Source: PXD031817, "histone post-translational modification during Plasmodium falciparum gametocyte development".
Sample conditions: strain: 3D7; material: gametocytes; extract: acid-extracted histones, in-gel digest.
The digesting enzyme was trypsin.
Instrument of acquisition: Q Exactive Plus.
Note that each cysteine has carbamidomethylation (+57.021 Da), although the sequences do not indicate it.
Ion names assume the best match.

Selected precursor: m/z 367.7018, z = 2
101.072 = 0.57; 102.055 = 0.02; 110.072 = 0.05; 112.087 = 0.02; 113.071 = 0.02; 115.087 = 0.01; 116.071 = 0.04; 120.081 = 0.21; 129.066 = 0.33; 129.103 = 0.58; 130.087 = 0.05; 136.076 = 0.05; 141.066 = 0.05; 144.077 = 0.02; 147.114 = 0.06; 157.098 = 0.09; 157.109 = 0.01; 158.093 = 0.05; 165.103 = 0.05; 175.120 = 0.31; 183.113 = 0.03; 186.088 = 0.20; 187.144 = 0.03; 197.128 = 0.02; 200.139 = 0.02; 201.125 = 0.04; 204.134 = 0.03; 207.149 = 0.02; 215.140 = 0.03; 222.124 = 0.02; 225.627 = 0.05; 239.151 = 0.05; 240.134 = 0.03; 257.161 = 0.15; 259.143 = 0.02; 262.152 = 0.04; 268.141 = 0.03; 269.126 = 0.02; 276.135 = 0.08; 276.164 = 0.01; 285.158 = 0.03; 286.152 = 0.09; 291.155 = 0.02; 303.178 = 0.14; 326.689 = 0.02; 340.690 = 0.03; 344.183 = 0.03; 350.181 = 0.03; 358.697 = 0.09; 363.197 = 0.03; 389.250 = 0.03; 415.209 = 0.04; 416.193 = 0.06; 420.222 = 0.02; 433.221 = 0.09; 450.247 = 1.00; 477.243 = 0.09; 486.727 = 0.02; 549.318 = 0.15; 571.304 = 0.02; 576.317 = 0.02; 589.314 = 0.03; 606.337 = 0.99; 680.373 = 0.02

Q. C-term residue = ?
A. R = arginine.

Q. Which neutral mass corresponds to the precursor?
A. The expression (m/z − 1.00728) × 2 evaluates to 733.389 Da.

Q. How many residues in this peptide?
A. 7 residues long.

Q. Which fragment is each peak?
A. a2 = 101.072; immonium R-NH3 = 112.087; immonium F = 120.081; b2 = 129.066; internal GV-CO = 129.103; internal GV = 157.098; y1-H2O = 157.109; a3 = 158.093; y1 = 175.120; b3 = 186.088; a4 = 257.161; internal FQ = 276.135; b4 = 285.158; y2-NH3 = 286.152; y2 = 303.178; precursor-H2O++ = 358.697; y3-NH3 = 433.221; y3 = 450.247; y4 = 549.318; y5-NH3 = 589.314; y5 = 606.337

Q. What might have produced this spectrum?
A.
* GAGVFQR (99%)